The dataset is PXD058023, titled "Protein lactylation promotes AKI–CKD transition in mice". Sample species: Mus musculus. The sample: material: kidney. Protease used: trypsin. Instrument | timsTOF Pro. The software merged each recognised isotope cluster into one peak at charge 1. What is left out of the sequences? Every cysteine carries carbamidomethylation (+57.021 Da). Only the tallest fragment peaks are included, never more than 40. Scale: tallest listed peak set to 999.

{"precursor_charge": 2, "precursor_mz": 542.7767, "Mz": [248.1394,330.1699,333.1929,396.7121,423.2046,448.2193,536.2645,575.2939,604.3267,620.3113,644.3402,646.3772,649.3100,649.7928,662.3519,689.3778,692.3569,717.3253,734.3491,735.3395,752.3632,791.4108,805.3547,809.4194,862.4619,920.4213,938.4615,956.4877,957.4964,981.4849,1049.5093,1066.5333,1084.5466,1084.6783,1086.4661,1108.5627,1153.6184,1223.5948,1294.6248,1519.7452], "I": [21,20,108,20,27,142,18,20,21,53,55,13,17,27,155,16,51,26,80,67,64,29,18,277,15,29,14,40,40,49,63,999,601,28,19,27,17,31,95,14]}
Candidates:
1. QFFK(hib)DWK (probable)
Modifications: hydroxyisobutyrylation on K4 | Mass error: -0.1 ppm | Share of listed intensity explained: 51% | Cleavages seen: 5 of 6 | From protein: Scinderin (Scin, Q60604) | Protein positions: 342-348 | Taxon: Mus musculus
Explained peaks: a2 (248.14), y2 (333.19), b3 (423.20), y3 (448.22), b4-NH3 (620.31), y4-H2O (644.34), y4 (662.35), b5-H2O (734.35), b5-NH3 (735.34), b5 (752.36), y5-H2O (791.41), y5 (809.42), y6 (956.49), y6 iso1 (957.50), precursor (1084.55)